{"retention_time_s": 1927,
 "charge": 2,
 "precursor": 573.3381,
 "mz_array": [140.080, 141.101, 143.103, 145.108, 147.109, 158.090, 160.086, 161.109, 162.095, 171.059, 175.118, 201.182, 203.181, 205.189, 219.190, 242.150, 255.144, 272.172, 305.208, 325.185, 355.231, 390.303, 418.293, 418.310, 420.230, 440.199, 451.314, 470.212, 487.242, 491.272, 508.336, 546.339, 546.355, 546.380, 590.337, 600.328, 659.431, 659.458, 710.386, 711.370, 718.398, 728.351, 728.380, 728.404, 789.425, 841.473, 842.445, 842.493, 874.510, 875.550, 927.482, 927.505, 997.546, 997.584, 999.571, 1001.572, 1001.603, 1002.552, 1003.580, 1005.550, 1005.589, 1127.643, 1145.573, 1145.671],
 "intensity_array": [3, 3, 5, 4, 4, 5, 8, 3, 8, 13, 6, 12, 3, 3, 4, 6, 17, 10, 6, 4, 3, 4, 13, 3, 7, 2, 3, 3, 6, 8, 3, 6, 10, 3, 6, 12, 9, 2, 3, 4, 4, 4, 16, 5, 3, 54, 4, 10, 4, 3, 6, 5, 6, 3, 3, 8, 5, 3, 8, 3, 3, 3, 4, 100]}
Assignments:
* 158.09 = y_1-NH3
* 175.12 = y_1
* 255.14 = y_2-NH3
* 272.17 = y_2
* 390.30 = a_1
* 418.29 = b_1
* 546.36 = b_2
* 600.33 = y_5
* 711.37 = y_6-NH3
* 728.38 = y_6
* 874.51 = b_5
* 1145.67 = prec
Call: (+304.21)-LQAWAPR (prob. 90%)
Mods: an iTRAQ 8-plex tag on the N-terminus; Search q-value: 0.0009; Taxon: Mus musculus

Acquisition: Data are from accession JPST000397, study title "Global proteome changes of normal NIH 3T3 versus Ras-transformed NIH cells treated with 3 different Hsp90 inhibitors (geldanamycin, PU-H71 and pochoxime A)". The sample originates from Mus musculus. The sample: material: cultured fibroblast cells; time: 24 h treatment; medium: DMEM with 10% fetal bovine serum; mixed in run: normal NIH-3T3 and Ras-transformed NIH-3T3 cells treated with vehicle (DMSO), geldanamycin, PU-H71 or pochoxime A. The digestion used trypsin. Spectra from TripleTOF 5600.